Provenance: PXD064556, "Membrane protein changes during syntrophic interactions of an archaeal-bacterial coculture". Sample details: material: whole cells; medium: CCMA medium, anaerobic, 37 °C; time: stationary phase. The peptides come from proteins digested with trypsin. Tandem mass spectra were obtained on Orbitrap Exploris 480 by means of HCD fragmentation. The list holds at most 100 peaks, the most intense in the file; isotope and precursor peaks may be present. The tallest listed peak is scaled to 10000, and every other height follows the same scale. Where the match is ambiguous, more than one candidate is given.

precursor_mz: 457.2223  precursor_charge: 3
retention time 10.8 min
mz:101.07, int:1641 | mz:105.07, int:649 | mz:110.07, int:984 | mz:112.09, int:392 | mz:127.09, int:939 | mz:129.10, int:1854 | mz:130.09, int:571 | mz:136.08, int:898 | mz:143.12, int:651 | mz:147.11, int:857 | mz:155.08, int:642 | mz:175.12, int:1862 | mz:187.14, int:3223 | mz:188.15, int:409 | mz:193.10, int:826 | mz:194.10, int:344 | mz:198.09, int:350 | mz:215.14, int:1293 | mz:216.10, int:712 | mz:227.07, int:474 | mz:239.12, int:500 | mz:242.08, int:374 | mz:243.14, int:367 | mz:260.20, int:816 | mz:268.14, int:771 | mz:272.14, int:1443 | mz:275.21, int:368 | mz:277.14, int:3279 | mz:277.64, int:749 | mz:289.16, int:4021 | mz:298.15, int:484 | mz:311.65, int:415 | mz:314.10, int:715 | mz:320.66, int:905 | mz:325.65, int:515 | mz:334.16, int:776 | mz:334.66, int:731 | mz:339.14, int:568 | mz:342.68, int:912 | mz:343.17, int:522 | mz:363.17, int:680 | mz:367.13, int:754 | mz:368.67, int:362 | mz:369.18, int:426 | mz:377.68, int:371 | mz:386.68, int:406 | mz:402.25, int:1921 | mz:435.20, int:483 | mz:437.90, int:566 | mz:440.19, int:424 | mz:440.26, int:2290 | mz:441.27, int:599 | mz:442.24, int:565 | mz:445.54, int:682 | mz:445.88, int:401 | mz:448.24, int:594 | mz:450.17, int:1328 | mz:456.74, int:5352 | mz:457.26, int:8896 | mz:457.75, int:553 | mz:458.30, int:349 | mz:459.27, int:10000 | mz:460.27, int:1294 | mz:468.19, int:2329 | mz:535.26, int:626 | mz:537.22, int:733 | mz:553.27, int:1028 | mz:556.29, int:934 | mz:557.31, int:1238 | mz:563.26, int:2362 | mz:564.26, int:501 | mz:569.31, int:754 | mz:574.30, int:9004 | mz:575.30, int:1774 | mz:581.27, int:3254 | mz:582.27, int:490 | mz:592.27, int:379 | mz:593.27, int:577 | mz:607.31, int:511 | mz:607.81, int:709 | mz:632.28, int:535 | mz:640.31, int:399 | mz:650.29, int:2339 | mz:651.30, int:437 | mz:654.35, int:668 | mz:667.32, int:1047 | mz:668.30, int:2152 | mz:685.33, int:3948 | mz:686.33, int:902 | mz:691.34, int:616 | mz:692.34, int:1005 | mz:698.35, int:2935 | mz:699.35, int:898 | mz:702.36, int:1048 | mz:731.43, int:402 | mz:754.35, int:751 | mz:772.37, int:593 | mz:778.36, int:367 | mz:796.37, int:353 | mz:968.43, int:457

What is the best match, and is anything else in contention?
GGDHTLSQDGINR
Confidence: 0.99

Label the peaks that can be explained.
  175.12 y1+
  289.16 y2+
  402.25 y3+
  459.27 y4+
  574.30 y5+
  702.36 y6+
  468.19 b5+
  581.27 b6+
  668.30 b7+
  334.66 b7++
  272.14 y2-NH3+
  442.24 y4-NH3+
  556.29 y5-H2O+
  685.33 y6-NH3+
  342.68 y6-H2O++
  343.17 y6-NH3++
  772.37 y7-NH3+
  386.68 y7-NH3++
  450.17 b5-H2O+
  563.26 b6-H2O+
  650.29 b7-H2O+
  325.65 b7-H2O++
  778.36 b8-H2O+
  440.19 a5+
  553.27 a6+
  640.31 a7+
  187.14 internal TL-CO
  198.09 internal SQ-H2O
  215.14 internal TL
  216.10 internal SQ
  239.12 internal HT
  101.07 imm. Q
  110.07 imm. H
  112.09 imm. R-NH3
  188.15 internal TL-CO 13C
  460.27 y4+ 13C
  564.26 b6-H2O+ 13C
  575.30 y5+ 13C
  651.30 b7-H2O+ 13C
  686.33 y6-NH3+ 13C

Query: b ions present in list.
b5, b6 and b7.

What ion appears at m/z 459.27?
That peak, m/z 459.27, is y4+: the last 4 residues (GINR), charge 1+.